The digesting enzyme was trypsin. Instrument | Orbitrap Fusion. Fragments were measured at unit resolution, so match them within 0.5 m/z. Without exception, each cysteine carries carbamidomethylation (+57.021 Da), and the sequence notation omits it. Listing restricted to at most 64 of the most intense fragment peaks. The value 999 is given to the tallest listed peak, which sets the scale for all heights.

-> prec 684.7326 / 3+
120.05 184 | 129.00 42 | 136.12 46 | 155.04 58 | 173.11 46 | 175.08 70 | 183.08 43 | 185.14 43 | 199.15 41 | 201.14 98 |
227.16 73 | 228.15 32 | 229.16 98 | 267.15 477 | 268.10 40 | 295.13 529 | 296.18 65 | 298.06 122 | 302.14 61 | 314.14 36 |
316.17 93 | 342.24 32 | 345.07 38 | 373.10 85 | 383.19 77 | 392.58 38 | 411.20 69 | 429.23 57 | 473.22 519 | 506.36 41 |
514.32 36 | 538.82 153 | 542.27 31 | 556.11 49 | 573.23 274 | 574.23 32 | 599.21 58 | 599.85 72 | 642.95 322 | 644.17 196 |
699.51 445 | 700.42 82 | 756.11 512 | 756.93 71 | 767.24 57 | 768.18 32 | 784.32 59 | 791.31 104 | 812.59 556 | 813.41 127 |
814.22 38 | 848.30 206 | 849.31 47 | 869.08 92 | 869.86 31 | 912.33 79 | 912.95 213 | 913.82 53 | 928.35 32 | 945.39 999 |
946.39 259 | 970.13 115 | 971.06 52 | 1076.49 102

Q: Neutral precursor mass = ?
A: Result 2051.176 Da; calc: (m/z − 1.00728) × 3.

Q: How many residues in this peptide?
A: Residues: 19.

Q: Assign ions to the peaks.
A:
* 175.08 = y1 +R
* 573.23 = y4 +ELR
* 784.32 = y7 +PGG
* 506.36 = y9++ +NL
* 642.95 = y12++ +SSV
* 699.51 = y13++ +L
* 756.11 = y14++ +L
* 812.59 = y15++ +L
* 869.08 = y16++ +I
* 912.95 = y17++ +S
* 970.13 = y18++ +D
* 229.16 = b2 +LD
* 316.17 = b3 +S
* 429.23 = b4 +I
* 298.06 = b3-H2O
* 411.20 = b4-H2O
* 201.14 = a2
* 574.23 = y4 isotope

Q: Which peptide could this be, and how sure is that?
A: LDSILLLSSVNLPGGELRR [99%]

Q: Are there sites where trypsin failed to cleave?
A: The number of missed sites is 1: after R18.

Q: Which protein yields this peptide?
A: Exosome complex component RRP4 (Rrp4-RA, M9THE4, Drosophila melanogaster), residues 128 to 146 (other genes whose proteins hold it: 1).